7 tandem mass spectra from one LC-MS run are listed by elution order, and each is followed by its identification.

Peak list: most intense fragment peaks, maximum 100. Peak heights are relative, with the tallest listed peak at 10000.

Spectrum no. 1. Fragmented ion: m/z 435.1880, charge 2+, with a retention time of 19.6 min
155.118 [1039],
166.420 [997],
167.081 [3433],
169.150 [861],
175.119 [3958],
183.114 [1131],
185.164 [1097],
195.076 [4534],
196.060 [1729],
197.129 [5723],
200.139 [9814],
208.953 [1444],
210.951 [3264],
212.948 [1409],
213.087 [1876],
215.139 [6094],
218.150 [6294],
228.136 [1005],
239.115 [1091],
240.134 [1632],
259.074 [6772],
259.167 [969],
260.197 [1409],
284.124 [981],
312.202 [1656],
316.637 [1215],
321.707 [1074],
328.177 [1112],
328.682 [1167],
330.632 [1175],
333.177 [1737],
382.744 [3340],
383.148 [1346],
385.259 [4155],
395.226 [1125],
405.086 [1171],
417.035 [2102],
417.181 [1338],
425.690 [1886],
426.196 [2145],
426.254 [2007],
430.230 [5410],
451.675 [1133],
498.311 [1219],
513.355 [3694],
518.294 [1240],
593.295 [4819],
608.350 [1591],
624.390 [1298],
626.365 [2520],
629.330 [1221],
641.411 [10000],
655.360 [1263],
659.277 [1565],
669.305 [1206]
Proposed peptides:
1. EM(+15.99)YPDAK (98%)
Matched intensity: 27%; Bonds covered: 4 of 6; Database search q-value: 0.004
Labelled peaks:
- 200.14: y2-H2O
- 213.09: b2-CH4SO
- 218.15: y2
- 259.07: b2-H2O
- 333.18: y3
- 430.23: y4
- 593.30: y5

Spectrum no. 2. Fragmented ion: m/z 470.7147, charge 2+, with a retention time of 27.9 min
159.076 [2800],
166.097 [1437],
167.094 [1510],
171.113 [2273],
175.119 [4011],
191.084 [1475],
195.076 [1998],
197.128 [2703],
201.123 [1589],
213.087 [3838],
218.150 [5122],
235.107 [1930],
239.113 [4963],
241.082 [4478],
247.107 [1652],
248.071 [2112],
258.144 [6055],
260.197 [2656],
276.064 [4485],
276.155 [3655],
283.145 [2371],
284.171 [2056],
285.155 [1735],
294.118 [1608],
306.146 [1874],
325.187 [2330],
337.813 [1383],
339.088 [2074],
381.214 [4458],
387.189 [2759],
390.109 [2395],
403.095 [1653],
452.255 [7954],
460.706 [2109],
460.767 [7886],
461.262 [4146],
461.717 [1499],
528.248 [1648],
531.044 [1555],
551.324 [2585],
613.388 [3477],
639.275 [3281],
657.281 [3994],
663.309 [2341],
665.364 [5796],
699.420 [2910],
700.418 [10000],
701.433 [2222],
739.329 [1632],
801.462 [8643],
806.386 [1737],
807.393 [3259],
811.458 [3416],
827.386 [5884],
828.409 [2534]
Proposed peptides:
1. DC(+57.02)NVAYAK (99%)
Matched intensity: 23%; Bonds covered: 5 of 7; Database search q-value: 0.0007
Labelled peaks:
- 201.12: y2-NH3
- 218.15: y2
- 248.07: a2
- 276.06: b2
- 285.16: internal NVA
- 306.15: internal AYA
- 381.21: y3
- 390.11: b3
- 452.26: y4
- 461.72: prec-H2O^2
- 551.32: y5
- 665.36: y6

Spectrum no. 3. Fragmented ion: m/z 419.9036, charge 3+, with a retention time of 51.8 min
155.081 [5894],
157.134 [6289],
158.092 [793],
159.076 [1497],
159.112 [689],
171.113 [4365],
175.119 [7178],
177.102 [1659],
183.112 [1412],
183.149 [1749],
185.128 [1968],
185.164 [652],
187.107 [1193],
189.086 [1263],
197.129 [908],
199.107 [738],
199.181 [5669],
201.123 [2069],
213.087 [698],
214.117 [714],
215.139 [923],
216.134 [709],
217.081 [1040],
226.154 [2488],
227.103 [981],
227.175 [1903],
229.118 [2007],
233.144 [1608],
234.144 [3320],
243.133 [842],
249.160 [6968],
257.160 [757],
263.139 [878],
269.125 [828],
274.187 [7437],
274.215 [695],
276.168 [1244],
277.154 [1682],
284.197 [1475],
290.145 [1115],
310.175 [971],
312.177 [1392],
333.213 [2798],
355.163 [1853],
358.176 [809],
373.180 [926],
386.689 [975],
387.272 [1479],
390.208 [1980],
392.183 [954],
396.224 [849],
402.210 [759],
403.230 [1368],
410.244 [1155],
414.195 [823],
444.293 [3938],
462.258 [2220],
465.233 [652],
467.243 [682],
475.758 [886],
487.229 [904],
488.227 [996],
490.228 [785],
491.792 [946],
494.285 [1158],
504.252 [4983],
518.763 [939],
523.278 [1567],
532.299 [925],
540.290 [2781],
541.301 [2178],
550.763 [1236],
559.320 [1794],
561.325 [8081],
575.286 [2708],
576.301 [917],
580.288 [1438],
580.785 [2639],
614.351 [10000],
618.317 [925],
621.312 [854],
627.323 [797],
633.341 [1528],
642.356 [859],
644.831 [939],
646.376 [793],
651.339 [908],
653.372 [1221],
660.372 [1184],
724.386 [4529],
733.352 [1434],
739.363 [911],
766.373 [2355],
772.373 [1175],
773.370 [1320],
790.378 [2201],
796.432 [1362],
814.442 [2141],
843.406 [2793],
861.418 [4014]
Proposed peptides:
1. AVLIAGGTANNTR (99%)
Matched intensity: 21%; Bonds covered: 11 of 12; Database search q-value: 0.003
Labelled peaks:
- 158.09: y1-NH3
- 171.11: b2
- 175.12: y1
- 276.17: y2
- 284.20: b3
- 358.18: y7-H2O^2
- 373.18: y3-NH3
- 386.69: y8-H2O^2
- 390.21: y3
- 396.22: y12^3
- 487.23: y4-NH3
- 504.25: y4
- 575.29: y5
- 733.35: y7
- 772.37: y8-H2O
- 790.38: y8
- 843.41: y9-H2O
- 861.42: y9

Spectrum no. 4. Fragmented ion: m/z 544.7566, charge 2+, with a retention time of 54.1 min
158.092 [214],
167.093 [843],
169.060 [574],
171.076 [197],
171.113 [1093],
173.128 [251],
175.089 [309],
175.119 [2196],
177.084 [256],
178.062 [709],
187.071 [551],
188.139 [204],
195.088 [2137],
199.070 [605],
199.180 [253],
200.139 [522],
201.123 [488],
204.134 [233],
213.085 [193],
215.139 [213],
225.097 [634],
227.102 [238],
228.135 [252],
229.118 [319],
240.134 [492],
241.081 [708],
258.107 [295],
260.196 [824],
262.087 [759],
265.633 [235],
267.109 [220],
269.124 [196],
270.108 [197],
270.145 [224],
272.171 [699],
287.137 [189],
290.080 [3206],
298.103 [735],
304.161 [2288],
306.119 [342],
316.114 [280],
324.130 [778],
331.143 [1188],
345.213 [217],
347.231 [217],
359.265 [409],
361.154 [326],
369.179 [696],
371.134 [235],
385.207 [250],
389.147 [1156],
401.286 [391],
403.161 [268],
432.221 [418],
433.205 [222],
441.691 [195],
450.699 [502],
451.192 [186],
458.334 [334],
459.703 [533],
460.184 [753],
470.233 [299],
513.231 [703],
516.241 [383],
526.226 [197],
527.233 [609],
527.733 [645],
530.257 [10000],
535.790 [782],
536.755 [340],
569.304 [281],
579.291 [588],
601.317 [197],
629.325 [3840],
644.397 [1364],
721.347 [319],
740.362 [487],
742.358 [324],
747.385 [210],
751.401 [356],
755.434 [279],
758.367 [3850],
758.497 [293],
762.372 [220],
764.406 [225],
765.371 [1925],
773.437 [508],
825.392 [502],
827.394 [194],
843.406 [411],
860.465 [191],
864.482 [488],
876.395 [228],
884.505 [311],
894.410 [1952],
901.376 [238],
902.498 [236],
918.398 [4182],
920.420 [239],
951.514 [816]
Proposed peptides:
1. GLC(+57.02)EVPEER (99%)
Matched intensity: 53%; Bonds covered: 8 of 8; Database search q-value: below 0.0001
Labelled peaks:
- 158.09: y1-NH3
- 171.11: b2
- 175.12: y1
- 201.12: internal EV-CO
- 227.10: internal PE
- 229.12: internal EV
- 262.09: internal C(+57.02)E-CO
- 265.63: y4^2
- 287.14: y2-NH3
- 290.08: internal C(+57.02)E
- 304.16: y2
- 331.14: b3
- 389.15: internal C(+57.02)EV
- 433.21: y3
- 450.70: y7-H2O^2
- 451.19: y7-NH3^2
- 459.70: y7^2
- 460.18: b4
- 513.23: y4-NH3
- 516.24: y8^2
- 530.26: y4
- 629.33: y5
- 740.36: y6-H2O
- 758.37: y6
- 901.38: y7-NH3
- 918.40: y7
Probable second peptide in the scan: EGEEGEVVLK (2+, m/z 544.78): b2 187.07, y2 260.20, b3 316.11, y3 359.27, y4 458.33, y6 644.40, y7 773.44

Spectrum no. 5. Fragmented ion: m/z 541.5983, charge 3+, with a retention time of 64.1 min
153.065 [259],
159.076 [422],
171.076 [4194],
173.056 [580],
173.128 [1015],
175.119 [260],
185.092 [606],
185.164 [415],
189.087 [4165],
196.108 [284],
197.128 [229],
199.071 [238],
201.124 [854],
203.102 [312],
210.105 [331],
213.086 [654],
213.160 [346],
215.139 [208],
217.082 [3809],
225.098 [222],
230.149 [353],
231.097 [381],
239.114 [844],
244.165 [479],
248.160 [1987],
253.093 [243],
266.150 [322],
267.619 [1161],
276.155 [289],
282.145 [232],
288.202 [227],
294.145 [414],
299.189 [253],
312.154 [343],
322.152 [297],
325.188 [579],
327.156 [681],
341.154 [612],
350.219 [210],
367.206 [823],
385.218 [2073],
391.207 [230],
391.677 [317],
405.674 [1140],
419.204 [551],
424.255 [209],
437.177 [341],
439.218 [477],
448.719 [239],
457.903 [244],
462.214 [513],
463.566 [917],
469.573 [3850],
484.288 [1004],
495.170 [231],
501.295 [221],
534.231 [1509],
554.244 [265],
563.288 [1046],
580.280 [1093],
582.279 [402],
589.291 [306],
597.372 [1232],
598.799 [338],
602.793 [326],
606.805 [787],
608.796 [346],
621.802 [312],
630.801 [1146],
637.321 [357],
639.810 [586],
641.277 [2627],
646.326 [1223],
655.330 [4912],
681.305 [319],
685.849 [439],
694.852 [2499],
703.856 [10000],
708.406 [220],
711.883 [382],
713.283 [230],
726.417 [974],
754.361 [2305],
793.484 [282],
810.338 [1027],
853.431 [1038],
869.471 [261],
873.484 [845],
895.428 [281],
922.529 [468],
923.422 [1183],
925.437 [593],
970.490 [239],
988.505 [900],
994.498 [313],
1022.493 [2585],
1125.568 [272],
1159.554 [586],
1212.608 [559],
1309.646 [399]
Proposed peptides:
1. TDPPSHDFELVHTK (99%)
Matched intensity: 56%; Bonds covered: 11 of 13; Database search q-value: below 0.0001
Labelled peaks:
- 185.09: internal PS
- 185.16: internal LV-CO
- 189.09: a2
- 199.07: b2-H2O
- 213.09: internal DP
- 213.16: internal LV
- 217.08: b2
- 225.10: internal SH
- 230.15: y2-H2O
- 239.11: internal HT
- 248.16: y2
- 253.09: internal HD
- 282.15: internal PPS
- 299.19: y5^2
- 322.15: internal PSH
- 350.22: internal LVH
- 367.21: y3-H2O
- 385.22: y3
- 419.20: internal PPSH
- 437.18: internal PSHD
- 469.57: y12^3
- 484.29: y4
- 534.23: internal PPSHD
- 563.29: y9^2
- 597.37: y5
- 606.81: y10^2
- 646.33: y11-H2O^2
- 655.33: y11^2
- 694.85: y12-H2O^2
- 703.86: y12^2
- 708.41: y6-H2O
- 726.42: y6
- 873.48: y7
- 970.49: y8-H2O
- 988.51: y8
- 1125.57: y9
- 1212.61: y10
- 1309.65: y11

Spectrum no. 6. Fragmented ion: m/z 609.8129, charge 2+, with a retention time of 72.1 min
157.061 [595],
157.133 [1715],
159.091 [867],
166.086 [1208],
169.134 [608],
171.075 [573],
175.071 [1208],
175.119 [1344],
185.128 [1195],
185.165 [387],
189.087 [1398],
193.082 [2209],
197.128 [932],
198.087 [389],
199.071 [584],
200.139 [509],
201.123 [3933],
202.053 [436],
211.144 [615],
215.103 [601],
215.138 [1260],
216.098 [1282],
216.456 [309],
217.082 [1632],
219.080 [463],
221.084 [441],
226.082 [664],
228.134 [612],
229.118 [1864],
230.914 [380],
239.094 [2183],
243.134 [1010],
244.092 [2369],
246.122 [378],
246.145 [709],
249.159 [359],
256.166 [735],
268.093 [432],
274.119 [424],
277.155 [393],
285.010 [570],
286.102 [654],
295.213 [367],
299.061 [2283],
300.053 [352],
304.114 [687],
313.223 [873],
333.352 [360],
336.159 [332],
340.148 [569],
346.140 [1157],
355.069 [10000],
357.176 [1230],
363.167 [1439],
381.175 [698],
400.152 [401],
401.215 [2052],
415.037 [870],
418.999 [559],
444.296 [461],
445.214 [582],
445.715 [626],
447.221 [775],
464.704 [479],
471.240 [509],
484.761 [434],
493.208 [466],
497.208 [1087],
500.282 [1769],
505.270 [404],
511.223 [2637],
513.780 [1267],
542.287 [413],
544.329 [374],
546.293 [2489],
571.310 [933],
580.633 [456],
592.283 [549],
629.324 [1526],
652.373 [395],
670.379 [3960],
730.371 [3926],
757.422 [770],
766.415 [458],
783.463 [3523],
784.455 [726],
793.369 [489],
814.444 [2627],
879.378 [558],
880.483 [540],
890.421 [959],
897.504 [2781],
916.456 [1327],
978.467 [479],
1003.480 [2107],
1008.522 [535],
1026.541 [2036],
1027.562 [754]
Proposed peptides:
1. KAIEEVLNESS (99%)
Matched intensity: 21%; Bonds covered: 7 of 10; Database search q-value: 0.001
Labelled peaks:
- 175.07: y2-H2O
- 193.08: y2
- 200.14: b2
- 277.16: b5-H2O^2
- 295.21: b3-H2O
- 304.11: y3-H2O
- 313.22: b3
- 357.18: internal LNE
- 505.27: b9-NH3^2
- 513.78: b9^2
- 571.31: b5
- 652.37: b6-H2O
- 670.38: b6
- 783.46: b7
- 880.48: b8-NH3
- 897.50: b8
- 1008.52: b9-H2O
- 1026.54: b9
Probable second peptide in the scan: SESWTEVPER (2+, m/z 610.28): y1 175.12, b2 217.08, y3 401.22, y4 500.28, y5 629.32, y6 730.37, y7 916.46, y8 1003.48

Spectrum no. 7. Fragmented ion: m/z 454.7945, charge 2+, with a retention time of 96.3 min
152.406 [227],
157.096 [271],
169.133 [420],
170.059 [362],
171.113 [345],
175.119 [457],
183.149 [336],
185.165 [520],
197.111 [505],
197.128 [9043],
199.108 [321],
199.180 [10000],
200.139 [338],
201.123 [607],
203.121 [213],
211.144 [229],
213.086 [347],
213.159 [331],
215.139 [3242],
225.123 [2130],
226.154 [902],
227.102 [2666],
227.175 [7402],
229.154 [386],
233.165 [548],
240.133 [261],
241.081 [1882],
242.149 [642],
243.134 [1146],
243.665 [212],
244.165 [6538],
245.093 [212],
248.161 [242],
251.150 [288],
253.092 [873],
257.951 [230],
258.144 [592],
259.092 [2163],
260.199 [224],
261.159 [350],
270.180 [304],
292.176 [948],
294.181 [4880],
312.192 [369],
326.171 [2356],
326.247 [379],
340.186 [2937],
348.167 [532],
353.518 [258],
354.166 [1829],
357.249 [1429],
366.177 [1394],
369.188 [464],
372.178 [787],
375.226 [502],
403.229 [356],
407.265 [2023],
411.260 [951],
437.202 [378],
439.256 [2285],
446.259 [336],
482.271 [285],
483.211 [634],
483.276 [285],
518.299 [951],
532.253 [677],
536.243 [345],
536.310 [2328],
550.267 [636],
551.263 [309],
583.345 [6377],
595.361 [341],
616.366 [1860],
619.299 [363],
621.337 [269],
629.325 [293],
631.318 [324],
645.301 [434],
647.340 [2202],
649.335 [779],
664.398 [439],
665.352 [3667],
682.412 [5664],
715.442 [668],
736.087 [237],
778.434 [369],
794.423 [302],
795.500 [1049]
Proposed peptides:
1. IIVPEIPK (95%)
Matched intensity: 42%; Bonds covered: 5 of 7; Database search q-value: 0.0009
Labelled peaks:
- 199.18: a2
- 226.15: y2-H2O
- 227.18: b2
- 244.17: y2
- 292.18: y5^2
- 326.17: internal VPE
- 326.25: b3
- 340.19: internal PEI
- 357.25: y3
- 439.26: internal IVPE
- 583.35: y5
- 664.40: y6-H2O
- 682.41: y6
- 795.50: y7
Probable second peptide in the scan: ELEELFK (2+, m/z 454.24): b2 243.13, y2 294.18, b3 372.18, y3 407.27, y4 536.31, y5 665.35, y6 778.43

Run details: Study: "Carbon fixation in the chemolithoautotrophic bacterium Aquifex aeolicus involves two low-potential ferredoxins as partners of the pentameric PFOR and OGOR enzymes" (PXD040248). The sample was obtained from Aquifex aeolicus. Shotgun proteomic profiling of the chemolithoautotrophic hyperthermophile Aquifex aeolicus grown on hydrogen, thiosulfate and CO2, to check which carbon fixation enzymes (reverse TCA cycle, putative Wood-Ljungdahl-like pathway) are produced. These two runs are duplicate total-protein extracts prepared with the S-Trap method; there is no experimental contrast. Digestion was done with trypsin. Peptides were fragmented with HCD and the spectra were recorded on Q Exactive.